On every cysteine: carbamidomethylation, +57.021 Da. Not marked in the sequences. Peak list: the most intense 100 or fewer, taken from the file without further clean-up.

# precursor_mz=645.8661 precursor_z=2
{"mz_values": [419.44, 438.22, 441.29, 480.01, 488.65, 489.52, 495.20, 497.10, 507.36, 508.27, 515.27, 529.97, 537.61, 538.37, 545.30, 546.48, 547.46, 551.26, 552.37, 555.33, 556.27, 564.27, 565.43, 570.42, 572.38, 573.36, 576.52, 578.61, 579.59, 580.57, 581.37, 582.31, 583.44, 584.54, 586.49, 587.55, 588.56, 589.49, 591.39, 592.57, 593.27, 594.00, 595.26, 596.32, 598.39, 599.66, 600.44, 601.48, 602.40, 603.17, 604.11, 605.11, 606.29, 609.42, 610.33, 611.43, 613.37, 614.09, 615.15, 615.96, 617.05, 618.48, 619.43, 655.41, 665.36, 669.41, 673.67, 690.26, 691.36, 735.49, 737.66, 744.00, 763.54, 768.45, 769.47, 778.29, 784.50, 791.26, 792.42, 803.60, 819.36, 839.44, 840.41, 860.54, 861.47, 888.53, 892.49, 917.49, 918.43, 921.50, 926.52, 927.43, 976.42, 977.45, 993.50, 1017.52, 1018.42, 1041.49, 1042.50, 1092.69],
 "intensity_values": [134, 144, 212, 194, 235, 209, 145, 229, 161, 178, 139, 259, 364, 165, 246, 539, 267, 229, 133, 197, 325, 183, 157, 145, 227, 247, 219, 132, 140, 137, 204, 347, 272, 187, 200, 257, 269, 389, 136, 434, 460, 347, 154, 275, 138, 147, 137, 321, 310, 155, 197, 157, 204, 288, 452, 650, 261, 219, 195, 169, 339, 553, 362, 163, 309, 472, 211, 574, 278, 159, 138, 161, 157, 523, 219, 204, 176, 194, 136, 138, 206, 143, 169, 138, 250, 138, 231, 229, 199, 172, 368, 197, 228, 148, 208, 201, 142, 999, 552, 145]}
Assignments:
y4: 441.29
y5 +D: 556.27
y6 +L: 669.41
y7 +V: 768.45
y8 +A: 839.44
y9 +S: 926.52
y10 +D: 1041.49
y11^2+ +K(+8): 589.49
b7: 735.49
y7 isotope: 769.47
y9 isotope: 927.43
y10 isotope: 1042.50
Assignment: LK(+8)DSAVLDQSAK(+8) (0.90)
Mods: a heavy SILAC label on K2 and a heavy SILAC label on K12 | Share of listed intensity explained: 18% | Bond coverage: 8 of 11 | Species: Homo sapiens | Order not shown by the fragments: Q9-K12

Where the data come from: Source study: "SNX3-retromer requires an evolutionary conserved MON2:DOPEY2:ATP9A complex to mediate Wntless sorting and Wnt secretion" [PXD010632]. The sample analysed here came from Homo sapiens. Recorded for this sample: strain: RPE-1; material: cell lysate; extract: GFP nanotrap immunoprecipitation; silac channels: GFP (light), GFP-SNX3 (medium), GFP-SNX12 (heavy). Cleavage enzyme: trypsin. Which instrument and fragmentation? LTQ Orbitrap Velos and CID. Fragments were measured at unit resolution, so match them within 0.5 m/z.